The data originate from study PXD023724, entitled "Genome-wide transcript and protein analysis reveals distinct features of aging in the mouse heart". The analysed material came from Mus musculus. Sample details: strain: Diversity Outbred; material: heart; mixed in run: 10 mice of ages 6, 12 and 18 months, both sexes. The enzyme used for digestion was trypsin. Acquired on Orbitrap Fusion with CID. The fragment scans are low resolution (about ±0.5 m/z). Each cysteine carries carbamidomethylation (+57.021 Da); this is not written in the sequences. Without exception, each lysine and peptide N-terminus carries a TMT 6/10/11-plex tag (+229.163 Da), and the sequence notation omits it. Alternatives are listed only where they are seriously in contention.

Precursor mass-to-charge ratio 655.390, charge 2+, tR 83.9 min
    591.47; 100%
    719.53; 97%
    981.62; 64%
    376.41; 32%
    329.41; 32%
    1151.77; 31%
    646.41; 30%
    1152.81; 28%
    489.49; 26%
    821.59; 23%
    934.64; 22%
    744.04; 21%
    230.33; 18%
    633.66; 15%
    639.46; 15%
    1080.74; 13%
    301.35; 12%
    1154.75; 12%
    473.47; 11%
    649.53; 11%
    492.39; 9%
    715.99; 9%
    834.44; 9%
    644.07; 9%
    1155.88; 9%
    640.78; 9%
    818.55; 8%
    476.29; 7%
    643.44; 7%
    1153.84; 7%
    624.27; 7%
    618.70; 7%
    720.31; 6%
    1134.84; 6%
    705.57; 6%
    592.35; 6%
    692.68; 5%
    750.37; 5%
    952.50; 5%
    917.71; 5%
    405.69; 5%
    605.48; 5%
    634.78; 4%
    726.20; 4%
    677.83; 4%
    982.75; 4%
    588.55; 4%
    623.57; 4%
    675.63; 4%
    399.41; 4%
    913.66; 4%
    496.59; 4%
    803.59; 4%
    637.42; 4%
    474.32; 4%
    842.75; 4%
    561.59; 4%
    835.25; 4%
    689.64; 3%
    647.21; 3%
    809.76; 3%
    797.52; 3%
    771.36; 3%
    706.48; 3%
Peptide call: VFDTELK
Match confidence: 99%
Modifications: only the fixed ones
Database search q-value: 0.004
Neutral mass: 1308.765 Da
Cleavage: one end was not made by the enzyme
Order not fixed by the main ion series: T4-E5
Fragment annotation: 376.41 -> y1 +K; 489.49 -> y2 +L; 719.53 -> y4 +TE; 981.62 -> y6 +FD; 329.41 -> b1 +V; 476.29 -> b2 +F; 591.47 -> b3 +D; 821.59 -> b5 +TE; 934.64 -> b6 +L; 803.59 -> b5-H2O; 301.35 -> a1; 646.41 -> p-H2O++; 592.35 -> b3 iso1; 982.75 -> y6 iso1